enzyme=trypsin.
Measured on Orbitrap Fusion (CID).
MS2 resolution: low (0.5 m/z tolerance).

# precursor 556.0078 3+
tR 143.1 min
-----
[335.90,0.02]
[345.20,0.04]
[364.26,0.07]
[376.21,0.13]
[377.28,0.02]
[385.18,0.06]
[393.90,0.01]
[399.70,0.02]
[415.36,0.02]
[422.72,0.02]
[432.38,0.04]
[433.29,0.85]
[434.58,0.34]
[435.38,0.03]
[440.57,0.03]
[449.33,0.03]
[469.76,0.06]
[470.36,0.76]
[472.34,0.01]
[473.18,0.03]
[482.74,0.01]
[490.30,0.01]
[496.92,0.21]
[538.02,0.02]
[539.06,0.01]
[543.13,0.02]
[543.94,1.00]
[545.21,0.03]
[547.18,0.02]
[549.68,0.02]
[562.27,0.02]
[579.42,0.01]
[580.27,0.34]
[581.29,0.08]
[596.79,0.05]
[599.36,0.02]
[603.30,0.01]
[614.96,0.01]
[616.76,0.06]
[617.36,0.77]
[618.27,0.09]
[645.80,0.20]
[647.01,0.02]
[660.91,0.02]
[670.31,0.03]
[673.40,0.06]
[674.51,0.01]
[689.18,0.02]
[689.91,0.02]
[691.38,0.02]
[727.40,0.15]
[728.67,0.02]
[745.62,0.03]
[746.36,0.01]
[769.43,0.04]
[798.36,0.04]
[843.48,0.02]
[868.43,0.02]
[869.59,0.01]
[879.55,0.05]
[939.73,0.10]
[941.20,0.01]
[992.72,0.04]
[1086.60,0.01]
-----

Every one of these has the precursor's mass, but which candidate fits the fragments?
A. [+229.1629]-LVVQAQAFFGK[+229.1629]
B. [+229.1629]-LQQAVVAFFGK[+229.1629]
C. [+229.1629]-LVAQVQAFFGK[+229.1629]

B - [+229.1629]-LQQAVVAFFGK[+229.1629].

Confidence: 0.99
Annotated peaks:
ion	m/z
y1	376.21
y2	433.29
y3	580.27
y4	727.40
y4++	364.26
y5	798.36
y5++	399.70
y6++	449.33
b4	670.31
b5	769.43
b5++	385.18
b6	868.43
b6++	434.58
b7	939.73
b7++	470.36
b8	1086.60
b8++	543.94
b9++	617.36
b10++	645.80
y1 iso1	377.28
b6 iso1	869.59